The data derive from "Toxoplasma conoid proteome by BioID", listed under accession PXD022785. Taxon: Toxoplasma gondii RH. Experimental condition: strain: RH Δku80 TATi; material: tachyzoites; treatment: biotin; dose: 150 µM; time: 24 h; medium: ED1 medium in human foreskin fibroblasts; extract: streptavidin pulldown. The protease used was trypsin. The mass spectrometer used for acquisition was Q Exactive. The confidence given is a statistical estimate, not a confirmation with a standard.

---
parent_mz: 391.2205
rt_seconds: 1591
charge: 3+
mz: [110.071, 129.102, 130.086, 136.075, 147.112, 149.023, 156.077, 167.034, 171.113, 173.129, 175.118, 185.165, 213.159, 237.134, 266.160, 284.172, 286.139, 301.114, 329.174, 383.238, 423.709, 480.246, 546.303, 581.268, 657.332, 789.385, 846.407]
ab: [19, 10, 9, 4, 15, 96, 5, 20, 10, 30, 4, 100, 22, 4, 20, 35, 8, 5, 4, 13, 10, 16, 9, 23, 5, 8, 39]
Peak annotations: 147.11: y1, 284.17: y2, 383.24: y3, 546.30: y4, 789.39: y6, 846.41: y7, 423.71: y7²⁺, 480.25: y8²⁺, 213.16: b2, 129.10: y1-H2O, 130.09: y1-NH3, 266.16: y2-H2O, 657.33: y5-NH3, 329.17: y5-NH3²⁺, 185.17: a2, 171.11: internal LG, 237.13: internal VH, 286.14: internal LGD, 301.11: internal GDQ, 110.07: immonium H, 136.08: immonium Y
Top hit: LVLGDQYVHK (confident)
Elemental formula: C54H86N14O15
Explained intensity: 67%
Backbone bonds with an ion: 7 of 9
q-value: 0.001
Organism: Toxoplasma gondii
Precursor neutral mass: 1170.640 Da